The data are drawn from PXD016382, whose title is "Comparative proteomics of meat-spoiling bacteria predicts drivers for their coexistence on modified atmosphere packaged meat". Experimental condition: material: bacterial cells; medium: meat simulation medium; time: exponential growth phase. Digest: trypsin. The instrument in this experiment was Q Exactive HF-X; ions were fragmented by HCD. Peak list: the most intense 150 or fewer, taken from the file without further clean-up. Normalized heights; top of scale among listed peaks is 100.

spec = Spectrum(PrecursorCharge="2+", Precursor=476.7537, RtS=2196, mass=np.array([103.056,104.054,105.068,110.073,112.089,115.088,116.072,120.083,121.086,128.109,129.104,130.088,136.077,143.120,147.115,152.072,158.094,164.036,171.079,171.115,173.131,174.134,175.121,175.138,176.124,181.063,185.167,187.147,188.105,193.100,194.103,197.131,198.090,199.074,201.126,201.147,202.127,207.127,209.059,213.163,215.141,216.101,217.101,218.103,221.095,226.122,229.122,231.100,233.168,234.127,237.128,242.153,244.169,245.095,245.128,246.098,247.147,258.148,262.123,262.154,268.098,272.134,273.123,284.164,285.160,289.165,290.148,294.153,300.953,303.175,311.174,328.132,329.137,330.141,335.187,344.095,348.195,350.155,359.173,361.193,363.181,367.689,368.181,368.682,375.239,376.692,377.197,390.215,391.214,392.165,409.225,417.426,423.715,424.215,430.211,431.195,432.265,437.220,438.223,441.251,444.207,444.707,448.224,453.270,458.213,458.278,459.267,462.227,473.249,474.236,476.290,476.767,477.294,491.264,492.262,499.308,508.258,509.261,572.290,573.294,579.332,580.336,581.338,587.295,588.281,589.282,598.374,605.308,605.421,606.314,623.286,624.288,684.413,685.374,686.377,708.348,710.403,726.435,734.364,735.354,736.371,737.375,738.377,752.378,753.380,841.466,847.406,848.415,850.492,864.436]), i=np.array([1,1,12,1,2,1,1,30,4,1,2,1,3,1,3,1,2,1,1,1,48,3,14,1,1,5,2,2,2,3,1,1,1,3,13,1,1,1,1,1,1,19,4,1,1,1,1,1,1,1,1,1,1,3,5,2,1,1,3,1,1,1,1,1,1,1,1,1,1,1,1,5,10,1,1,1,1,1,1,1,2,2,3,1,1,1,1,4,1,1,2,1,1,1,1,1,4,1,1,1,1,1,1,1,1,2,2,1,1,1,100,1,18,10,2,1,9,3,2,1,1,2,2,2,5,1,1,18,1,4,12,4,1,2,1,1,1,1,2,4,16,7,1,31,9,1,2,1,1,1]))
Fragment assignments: 175.121 = y1 +R; 289.165 = y2 +N; 390.215 = y3 +T; 491.264 = y4 +T; 605.308 = y5 +N; 752.378 = y6 +F; 376.692 = y6++; 201.126 = b2 +SL; 348.195 = b3 +F; 158.094 = y1-NH3; 473.249 = y4-H2O; 474.236 = y4-NH3; 237.128 = y4-H2O++; 587.295 = y5-H2O; 588.281 = y5-NH3; 294.153 = y5-H2O++; 734.364 = y6-H2O; 735.354 = y6-NH3; 367.689 = y6-H2O++; 368.181 = y6-NH3++; 173.131 = a2; 188.105 = internal NT-CO; 198.090 = internal NT-H2O; 216.101 = internal NT; 234.127 = internal FN-CO; 262.123 = internal FN; 431.195 = internal NTTN; 112.089 = imm R-NH3; 120.083 = imm F; 121.086 = imm F iso1; 174.134 = a2 iso1; 175.138 = a2 iso2; 176.124 = y1 iso1; 202.127 = b2 iso1; 368.682 = y6-NH3++ iso1; 377.197 = y6++ iso1; 589.282 = y5-NH3 iso1; 606.314 = y5 iso1; 753.380 = y6 iso1
Proposed peptides:
1) SLFNTTNR 99%
PTMs: none
Intensity explained: 43%
Specificity: one end was not made by the enzyme
Order not fixed by the main ion series: S1-L2